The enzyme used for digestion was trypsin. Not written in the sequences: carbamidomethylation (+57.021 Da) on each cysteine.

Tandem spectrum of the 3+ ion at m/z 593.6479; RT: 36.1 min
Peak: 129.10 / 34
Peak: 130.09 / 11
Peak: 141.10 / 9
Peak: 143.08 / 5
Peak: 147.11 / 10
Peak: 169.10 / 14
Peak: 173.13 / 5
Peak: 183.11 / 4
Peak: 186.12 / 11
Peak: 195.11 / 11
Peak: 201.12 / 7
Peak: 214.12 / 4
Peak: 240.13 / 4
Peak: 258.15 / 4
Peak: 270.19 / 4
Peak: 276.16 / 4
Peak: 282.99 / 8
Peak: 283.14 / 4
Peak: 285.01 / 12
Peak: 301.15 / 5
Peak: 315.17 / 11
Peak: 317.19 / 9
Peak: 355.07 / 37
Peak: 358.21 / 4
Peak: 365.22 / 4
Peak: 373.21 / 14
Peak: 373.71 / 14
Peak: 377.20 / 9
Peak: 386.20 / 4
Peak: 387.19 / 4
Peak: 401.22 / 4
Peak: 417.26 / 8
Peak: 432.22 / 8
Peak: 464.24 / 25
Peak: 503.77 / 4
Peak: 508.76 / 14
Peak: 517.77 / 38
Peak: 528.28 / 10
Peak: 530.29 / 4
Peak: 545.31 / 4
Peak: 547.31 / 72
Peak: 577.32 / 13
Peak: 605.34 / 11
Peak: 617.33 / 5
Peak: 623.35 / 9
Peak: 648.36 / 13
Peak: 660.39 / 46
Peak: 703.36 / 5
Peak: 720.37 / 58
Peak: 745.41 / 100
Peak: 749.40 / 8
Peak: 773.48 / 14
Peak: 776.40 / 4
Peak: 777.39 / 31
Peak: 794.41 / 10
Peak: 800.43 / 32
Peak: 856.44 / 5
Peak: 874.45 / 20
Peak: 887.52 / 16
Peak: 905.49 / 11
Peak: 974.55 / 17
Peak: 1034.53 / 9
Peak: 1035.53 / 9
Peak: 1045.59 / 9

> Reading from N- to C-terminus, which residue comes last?
K, lysine.

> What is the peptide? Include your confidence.
RIFTSN[+0.9840]GKEPAISTEK (near certain, 99%)

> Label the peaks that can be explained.
y1-H2O at 129.10, y1-NH3 at 130.09, PA-CO internal at 141.10, y1 at 147.11, PA internal at 169.10, IS-CO internal at 173.13, IS-H2O internal at 183.11, GK internal at 186.12, IS internal at 201.12, y2-H2O at 258.15, b2 at 270.19, y2 at 276.16, N[+0.9840]GK internal at 301.15, GKE internal at 315.17, y7++ at 373.21, y3 at 377.20, b3 at 417.26, y4 at 464.24, b9-H2O++ at 508.76, b9++ at 517.77, y10++ at 530.29, y5 at 577.32, b5 at 605.34, y6 at 648.36, b6 at 720.37, y7 at 745.41, a7 at 749.40, b7 at 777.39, y8-H2O at 856.44, y8 at 874.45, b8 at 905.49, b9 at 1034.53, b9 M+1 at 1035.53

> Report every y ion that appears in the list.
y1, y2, y3, y4, y5, y6, y7, y8 and y10.

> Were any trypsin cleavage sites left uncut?
Missed sites: 2, after R1 and K8.